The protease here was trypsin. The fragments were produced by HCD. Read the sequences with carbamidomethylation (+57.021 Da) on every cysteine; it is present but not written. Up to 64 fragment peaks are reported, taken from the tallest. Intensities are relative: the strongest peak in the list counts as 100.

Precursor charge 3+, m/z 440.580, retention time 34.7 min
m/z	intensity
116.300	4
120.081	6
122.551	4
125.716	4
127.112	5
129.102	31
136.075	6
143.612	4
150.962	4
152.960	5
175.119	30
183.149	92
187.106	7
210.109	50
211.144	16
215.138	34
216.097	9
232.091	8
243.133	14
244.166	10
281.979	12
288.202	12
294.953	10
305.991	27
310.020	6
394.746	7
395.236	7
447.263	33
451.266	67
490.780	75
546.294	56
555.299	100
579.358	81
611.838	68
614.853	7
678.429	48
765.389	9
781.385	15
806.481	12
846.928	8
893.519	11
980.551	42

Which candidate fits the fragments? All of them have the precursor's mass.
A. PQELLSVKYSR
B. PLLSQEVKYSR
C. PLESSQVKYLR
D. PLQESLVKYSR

Final answer: C, PLESSQVKYLR. Count the b and y ions that match: 2 for A, 4 for B, 13 for C and 4 for D.

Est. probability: 99%
Marked peaks: Imm-Y at 136.075 | y1 at 175.119 | a2 at 183.149 | b2 at 211.144 | LE-CO internal at 215.138 | SQ internal at 216.097 | LE internal at 243.133 | y2 at 288.202 | y6-NH3++ at 395.236 | y7++ at 447.263 | y3 at 451.266 | y8++ at 490.780 | y9-H2O++ at 546.294 | y9++ at 555.299 | y4 at 579.358 | y10++ at 611.838 | y5 at 678.429 | y6 at 806.481 | y7 at 893.519 | y8 at 980.551